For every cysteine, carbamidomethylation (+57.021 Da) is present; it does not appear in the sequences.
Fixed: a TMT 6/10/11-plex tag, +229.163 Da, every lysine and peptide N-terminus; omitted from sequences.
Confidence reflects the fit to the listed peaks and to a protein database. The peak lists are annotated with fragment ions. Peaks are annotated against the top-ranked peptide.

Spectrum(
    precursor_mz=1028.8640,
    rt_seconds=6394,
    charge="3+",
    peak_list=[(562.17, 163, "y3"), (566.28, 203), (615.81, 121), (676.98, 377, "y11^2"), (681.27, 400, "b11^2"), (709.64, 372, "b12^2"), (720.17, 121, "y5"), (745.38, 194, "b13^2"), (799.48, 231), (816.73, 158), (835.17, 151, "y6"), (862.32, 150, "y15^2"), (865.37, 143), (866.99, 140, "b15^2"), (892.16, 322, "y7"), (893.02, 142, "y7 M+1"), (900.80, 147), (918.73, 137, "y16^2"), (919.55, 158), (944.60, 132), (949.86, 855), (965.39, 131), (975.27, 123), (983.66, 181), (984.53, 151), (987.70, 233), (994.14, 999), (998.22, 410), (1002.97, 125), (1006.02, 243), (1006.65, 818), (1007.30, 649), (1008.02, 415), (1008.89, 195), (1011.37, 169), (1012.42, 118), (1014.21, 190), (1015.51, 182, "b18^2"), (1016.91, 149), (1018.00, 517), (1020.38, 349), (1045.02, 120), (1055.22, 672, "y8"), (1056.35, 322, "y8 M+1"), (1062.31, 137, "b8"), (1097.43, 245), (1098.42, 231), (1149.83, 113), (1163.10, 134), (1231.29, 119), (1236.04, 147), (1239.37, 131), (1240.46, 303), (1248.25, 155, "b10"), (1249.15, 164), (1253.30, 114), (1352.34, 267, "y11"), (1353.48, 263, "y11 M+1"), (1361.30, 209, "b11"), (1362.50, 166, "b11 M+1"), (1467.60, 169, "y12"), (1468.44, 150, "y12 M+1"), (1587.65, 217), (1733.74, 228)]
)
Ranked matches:
* AVYVVDDASVLGAQDPTVYGDSAGEK (highly likely)
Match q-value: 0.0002 | From protein: Protein KTI12 homolog (Kti12, Q9D1R2) | Organism: Mus musculus | Precursor neutral mass: 3083.570 Da | Order not fixed by the main ion series: A1-A8, S9-V10, P16-V18, S22-A23, G24-K26

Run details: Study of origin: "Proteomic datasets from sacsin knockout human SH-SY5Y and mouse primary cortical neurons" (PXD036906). The origin of the sample is Mus musculus. The protease used was trypsin. Fragmentation type: CID. Fragment m/z values are accurate only to about 0.5.